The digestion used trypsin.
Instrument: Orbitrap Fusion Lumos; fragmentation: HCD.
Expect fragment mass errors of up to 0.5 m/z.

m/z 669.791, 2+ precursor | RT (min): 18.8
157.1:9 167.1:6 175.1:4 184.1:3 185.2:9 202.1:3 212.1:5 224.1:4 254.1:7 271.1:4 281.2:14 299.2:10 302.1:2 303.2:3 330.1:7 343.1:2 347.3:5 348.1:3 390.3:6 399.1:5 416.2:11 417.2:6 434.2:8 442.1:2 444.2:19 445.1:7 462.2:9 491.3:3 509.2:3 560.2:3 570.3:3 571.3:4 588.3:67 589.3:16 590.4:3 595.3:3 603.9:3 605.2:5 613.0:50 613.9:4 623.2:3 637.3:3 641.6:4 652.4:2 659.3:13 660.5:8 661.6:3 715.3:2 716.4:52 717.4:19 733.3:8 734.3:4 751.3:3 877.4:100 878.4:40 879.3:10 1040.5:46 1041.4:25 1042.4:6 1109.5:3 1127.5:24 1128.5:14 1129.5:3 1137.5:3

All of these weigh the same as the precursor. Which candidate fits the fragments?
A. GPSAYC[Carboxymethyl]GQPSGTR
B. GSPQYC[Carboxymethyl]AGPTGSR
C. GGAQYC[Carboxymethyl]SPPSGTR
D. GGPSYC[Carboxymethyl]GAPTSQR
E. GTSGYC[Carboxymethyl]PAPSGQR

The answer is D, GGPSYC[Carboxymethyl]GAPTSQR.

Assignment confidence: high, 99%
Fragment assignments:
ion	m/z
y1	175.1
y2	303.2
y3	390.3
y4	491.3
y5	588.3
y6	659.3
y7	716.4
y8	877.4
y9	1040.5
y10	1127.5
y11++	613.0
b3	212.1
b4	299.2
b5	462.2
b6	623.2
b8	751.3
y1-H2O	157.1
y5-H2O	570.3
y5-NH3	571.3
y10-H2O	1109.5
b4-H2O	281.2
b5-H2O	444.2
b6-H2O	605.2
b8-H2O	733.3
a3	184.1
a4	271.1
a5	434.2
a6	595.3
b5-H2O 13C	445.1
y5 13C	589.3
y7 13C	717.4
b8-H2O 13C	734.3
y8 13C	878.4
y9 13C	1041.4
y10 13C	1128.5